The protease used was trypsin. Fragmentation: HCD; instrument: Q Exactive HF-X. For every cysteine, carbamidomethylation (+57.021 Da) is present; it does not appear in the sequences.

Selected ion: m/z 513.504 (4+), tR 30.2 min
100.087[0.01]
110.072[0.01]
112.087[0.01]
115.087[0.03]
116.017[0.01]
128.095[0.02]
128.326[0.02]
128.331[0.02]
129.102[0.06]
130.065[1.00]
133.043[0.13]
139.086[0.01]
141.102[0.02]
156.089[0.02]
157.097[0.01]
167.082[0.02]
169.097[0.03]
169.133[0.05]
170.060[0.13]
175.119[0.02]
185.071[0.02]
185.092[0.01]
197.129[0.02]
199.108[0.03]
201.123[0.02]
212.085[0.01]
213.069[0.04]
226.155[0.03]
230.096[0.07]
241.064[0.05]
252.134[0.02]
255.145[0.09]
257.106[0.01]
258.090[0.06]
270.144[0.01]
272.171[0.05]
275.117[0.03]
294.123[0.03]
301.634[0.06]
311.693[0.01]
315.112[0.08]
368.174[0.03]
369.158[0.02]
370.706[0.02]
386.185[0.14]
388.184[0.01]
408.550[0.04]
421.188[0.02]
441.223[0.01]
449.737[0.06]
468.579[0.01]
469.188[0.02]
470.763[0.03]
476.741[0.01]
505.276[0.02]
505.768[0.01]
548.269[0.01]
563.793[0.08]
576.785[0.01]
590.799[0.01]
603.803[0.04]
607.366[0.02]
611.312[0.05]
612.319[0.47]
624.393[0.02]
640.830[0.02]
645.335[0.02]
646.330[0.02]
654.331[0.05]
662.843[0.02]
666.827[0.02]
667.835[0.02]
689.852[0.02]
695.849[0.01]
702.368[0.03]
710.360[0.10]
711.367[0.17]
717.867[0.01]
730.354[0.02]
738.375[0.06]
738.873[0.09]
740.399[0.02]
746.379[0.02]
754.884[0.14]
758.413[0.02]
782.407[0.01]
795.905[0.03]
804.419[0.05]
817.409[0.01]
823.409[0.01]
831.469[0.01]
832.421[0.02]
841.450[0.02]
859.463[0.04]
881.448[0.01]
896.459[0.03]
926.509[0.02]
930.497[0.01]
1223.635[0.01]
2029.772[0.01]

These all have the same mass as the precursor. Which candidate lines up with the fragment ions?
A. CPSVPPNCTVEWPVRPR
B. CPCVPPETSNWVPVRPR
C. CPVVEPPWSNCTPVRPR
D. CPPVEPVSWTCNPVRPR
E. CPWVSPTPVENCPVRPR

The answer is E.

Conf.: 99%
Peak assignments: 175.119 (y1); 272.171 (y2); 624.393 (y5); 449.737 (y7^2+); 563.793 (y9^2+); 1223.635 (y10); 612.319 (y10^2+); 408.550 (y10^3+); 662.843 (y11^2+); 711.367 (y12^2+); 754.884 (y13^2+); 804.419 (y14^2+); 258.090 (b2); 255.145 (y2-NH3); 607.366 (y5-NH3); 881.448 (y7-NH3); 441.223 (y7-NH3^2+); 603.803 (y10-NH3^2+); 654.331 (y11-NH3^2+); 702.368 (y12-H2O^2+); 746.379 (y13-NH3^2+); 795.905 (y14-NH3^2+); 133.043 (a1); 230.096 (a2); 112.087 (imm. R-NH3)